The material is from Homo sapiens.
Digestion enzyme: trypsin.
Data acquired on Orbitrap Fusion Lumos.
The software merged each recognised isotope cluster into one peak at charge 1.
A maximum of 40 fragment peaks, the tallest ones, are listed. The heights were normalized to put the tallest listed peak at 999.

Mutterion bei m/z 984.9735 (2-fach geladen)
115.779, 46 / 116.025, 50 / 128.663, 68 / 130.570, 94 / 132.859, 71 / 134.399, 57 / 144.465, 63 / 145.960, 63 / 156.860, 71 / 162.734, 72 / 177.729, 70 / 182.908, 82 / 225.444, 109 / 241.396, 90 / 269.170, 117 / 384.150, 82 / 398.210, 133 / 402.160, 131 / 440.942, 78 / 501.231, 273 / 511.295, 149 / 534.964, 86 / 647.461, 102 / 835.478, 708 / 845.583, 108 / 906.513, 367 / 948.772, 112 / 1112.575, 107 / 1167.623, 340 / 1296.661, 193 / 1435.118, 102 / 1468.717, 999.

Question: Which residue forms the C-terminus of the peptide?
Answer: Lysine, written K.

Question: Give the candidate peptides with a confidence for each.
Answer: DATNVGDEGGFAPNILENK[Label:13C(6)15N(2)] (99%)

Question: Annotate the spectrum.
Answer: 269.170 y2 | 384.150 b4-H2O | 398.210 y3 | 402.160 b4 | 501.231 b5 | 511.295 y4 | 835.478 y7 | 906.513 y8 | 1167.623 y11 | 1296.661 y12 | 1468.717 y14

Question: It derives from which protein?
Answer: Alpha-enolase (ENO1, P06733), residues 203 to 221.

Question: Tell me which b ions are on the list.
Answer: b4 and b5.

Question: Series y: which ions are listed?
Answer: y2, y3, y4, y7, y8, y11, y12 and y14.